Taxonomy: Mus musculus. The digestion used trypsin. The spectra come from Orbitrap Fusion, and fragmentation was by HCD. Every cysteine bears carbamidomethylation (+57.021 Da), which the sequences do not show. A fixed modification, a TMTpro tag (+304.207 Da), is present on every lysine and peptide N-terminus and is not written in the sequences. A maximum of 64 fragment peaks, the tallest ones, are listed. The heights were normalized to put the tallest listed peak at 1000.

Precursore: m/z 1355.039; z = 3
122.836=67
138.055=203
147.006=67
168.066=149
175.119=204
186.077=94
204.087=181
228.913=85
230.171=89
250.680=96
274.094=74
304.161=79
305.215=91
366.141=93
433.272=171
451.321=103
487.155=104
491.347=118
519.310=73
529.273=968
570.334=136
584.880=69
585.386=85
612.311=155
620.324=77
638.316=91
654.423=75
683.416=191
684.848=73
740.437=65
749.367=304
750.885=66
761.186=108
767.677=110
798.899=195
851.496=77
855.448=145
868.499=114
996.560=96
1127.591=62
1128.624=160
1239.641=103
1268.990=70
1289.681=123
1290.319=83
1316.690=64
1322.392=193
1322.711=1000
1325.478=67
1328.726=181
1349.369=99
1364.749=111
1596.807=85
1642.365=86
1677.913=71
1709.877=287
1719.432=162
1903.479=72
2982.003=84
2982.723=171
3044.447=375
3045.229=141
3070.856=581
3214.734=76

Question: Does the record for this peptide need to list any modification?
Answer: Affirmative: phosphorylation on T29.

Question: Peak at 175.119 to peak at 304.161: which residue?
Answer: Spacing 129.042 -> glutamate (E), residue mass 129.043.

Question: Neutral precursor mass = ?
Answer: The m/z less the proton mass (1.00728), all multiplied by 3, is 4062.095 Da.

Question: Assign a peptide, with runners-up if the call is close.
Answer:
* QHLGQQGADEEVIPVTQETVVLPIPVRDT[+79.9663]PQER	0.98

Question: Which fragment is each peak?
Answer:
y4	529.273
b11^2+	749.367
b13	1709.877
y1	175.119
b12^2+	798.899
b3	683.416
b1	433.272
y20-H3PO4^2+	1128.624
y5-H3PO4	612.311
b13^2+	855.448
b2	570.334
y11-H3PO4	1289.681
b5	868.499
b9	1239.641
parent-NH3^3+	1349.369
b6	996.560
cleaved tag	305.215
b12	1596.807
y2	304.161
b9^2+	620.324
y15-H3PO4^2+	851.496
b10^2+	684.848
y12^2+	750.885
b4	740.437

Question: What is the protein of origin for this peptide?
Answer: RIKEN cDNA D430041D05 gene (D430041D05Rik, A0A2R8VKG2), residues 1486 to 1518; it is shared, with other genes numbering 1.

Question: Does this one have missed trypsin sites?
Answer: Missed after R27; count 1.